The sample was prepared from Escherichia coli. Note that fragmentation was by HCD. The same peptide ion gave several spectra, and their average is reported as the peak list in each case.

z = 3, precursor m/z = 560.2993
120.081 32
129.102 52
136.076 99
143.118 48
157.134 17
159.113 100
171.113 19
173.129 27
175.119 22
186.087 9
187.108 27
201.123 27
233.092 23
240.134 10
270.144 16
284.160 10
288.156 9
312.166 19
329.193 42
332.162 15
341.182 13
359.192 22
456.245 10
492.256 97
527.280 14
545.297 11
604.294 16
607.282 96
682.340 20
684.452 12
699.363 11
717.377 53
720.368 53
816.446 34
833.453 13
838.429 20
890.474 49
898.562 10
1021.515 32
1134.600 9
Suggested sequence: SVSSLAIMGLIDYPGR 0.99
Modified residues: none | Theoretical neutral mass: 1677.8760 Da | Intensity explained: 71% | Bonds covered: 10 of 15 | Source protein: Dipeptide transport ATP-binding protein DppD (dppD, P0AAG0) | Protein's organism: Escherichia coli
Fragment ions: immonium Y (136.076) | internal-GL-CO (143.118) | a2 (159.113) | internal-GL (171.113) | internal-SL-CO (173.129) | y1 (175.119) | b2 (187.108) | internal-SL (201.123) | internal-SSL-H2O (270.144) | internal-SSL (288.156) | y3-NH3 (312.166) | y3 (329.193) | internal-SSLA (359.192) | b5-H2O (456.245) | y4 (492.256) | b6-H2O (527.280) | b6 (545.297) | y5 (607.282) | y6 (720.368) | y7 (833.453) | y8 (890.474) | y9 (1021.515) | y10 (1134.600)